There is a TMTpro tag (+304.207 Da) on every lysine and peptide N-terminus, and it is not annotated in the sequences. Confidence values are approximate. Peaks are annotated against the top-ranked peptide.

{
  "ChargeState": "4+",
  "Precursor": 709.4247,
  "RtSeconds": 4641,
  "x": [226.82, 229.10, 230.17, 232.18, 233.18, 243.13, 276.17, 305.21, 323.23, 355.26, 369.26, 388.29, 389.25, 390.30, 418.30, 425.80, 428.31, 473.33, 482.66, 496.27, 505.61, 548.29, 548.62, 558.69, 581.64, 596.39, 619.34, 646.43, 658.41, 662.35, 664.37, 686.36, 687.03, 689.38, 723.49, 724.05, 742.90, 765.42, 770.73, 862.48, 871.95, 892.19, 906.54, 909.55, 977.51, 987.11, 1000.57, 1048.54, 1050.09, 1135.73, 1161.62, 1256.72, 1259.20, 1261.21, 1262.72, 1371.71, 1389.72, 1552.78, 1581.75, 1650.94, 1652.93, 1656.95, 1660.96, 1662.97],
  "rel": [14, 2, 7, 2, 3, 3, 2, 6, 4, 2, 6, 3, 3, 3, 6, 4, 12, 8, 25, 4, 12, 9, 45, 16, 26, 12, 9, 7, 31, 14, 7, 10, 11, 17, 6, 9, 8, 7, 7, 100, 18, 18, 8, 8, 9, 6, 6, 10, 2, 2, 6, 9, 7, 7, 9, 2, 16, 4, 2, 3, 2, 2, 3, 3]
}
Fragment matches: 276.17 -> y2+ +TR, 389.25 -> y3+ +L, 664.37 -> y5+ +FQ, 765.42 -> y6+ +T, 862.48 -> y7+ +P, 977.51 -> y8+ +D, 1048.54 -> y9+ +A, 1161.62 -> y10+ +L, 1389.72 -> y12+ +PM, 1552.78 -> y13+ +Y, 369.26 -> b1++ +K, 425.80 -> b2++ +I, 428.31 -> b3+++ +K, 723.49 -> b4++ +Y, 482.66 -> b4+++, 558.69 -> b6+++ +PM, 596.39 -> b7+++ +L, 987.11 -> b9++ +AD, 658.41 -> b9+++, 1371.71 -> y12-H2O+, 686.36 -> y12-H2O++, 229.10 -> int PM, 305.21 -> cleaved tag
Proposed peptide: KIKYPMLADPTFQLTR (0.99)
Modified residues: only the fixed ones | Elemental formula: C113[13C]21H219N25[15N]6O32S | Mass error: -0.5 ppm | Bonds covered: 12 of 15 | Species: Bdellovibrio bacteriovorus | Neutral mass: 2833.670 Da

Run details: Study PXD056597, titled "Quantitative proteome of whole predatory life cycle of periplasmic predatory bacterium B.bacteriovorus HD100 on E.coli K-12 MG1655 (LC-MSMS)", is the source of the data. The specimen is from Bdellovibrio bacteriovorus HD100. Sample details: strain: HD100 and K-12 MG1655; material: cell pellet; genotype: wild type; medium: Ca/HEPES buffer. Protease: trypsin. Acquired on Orbitrap Fusion Lumos.